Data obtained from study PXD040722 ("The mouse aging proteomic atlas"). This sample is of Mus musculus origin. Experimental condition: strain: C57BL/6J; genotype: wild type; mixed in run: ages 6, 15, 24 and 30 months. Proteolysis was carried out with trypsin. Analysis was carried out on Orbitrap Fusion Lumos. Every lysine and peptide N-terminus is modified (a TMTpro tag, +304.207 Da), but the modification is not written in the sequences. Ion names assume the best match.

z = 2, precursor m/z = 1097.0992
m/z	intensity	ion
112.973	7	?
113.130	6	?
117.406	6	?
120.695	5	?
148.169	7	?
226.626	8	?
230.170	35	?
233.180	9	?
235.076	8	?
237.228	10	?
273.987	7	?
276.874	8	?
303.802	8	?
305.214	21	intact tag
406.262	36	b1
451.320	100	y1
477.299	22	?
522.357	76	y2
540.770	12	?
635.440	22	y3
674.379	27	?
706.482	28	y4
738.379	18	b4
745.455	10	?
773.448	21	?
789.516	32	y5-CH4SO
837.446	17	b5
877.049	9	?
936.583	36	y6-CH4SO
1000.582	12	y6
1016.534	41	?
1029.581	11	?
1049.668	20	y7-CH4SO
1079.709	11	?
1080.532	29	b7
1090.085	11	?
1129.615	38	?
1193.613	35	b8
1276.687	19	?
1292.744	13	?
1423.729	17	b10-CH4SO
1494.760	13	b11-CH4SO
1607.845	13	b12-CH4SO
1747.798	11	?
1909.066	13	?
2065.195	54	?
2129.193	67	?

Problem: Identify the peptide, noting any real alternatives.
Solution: TSMNVNEIFM(ox)AIAK - 0.99